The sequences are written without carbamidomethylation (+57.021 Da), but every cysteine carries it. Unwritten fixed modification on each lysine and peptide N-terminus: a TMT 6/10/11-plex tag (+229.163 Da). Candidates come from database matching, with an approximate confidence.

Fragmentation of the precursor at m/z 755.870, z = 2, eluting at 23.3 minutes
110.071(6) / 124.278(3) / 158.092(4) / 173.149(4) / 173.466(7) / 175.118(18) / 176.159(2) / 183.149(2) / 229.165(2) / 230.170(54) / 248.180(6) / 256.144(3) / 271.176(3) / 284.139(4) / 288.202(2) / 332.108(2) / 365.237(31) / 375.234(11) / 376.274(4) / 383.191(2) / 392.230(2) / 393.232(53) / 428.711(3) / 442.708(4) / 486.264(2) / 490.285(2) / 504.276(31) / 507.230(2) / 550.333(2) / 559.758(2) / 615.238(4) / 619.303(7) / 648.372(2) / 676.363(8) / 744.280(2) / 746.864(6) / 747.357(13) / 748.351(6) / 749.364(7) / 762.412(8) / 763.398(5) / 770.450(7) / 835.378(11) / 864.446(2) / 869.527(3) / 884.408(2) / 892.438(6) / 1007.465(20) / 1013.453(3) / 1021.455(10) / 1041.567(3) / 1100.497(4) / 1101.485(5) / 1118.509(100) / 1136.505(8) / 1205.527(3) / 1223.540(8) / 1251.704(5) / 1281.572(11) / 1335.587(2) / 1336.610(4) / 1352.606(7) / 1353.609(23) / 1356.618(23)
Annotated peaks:
  175.118 y1
  288.202 y2
  375.234 y3
  504.276 y4
  619.303 y5
  748.351 y6
  835.378 y7
  1021.455 y8
  1118.509 y9
  559.758 y9²⁺
  393.232 b1
  490.285 b2
  676.363 b3
  763.398 b4
  892.438 b5
  1007.465 b6
  1136.505 b7
  1223.540 b8
  158.092 y1-NH3
  271.176 y2-NH3
  486.264 y4-H2O
  1100.497 y9-H2O
  1101.485 y9-NH3
  1205.527 b8-H2O
  365.237 a1
  648.372 a3
  864.446 a5
  746.864 precursor-H2O²⁺
  747.357 precursor-NH3²⁺
  256.144 internal PW-CO
  284.139 internal PW
  332.108 internal SED
  615.238 internal PWSED
  744.280 internal PWSEDE
  230.170 intact tag
Leading candidate: YPWSEDESLR
Probability correct: 0.99
Modified residues: only the fixed ones; Elemental formula: C65[13C]4H100N15[15N]O22; Calculated mass: 1509.7303 Da; Matched intensity: 74%; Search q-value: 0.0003; Protein match: Phenylalanine--tRNA ligase alpha subunit (CTHT_0027130, G0S6W7); Taxon: Chaetomium thermophilum; Order not fixed by the main ion series: none

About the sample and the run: Sample: Thermochaetoides thermophila. Experimental condition: strain: CGMCC 3.17990; material: mycelium; medium: CCM medium; time: 3 days growth; temperature: 30, 50 and 55 °C mixed in one TMT set; fraction: 7. The digestion used trypsin. Spectra were recorded on Q Exactive Plus using HCD fragmentation.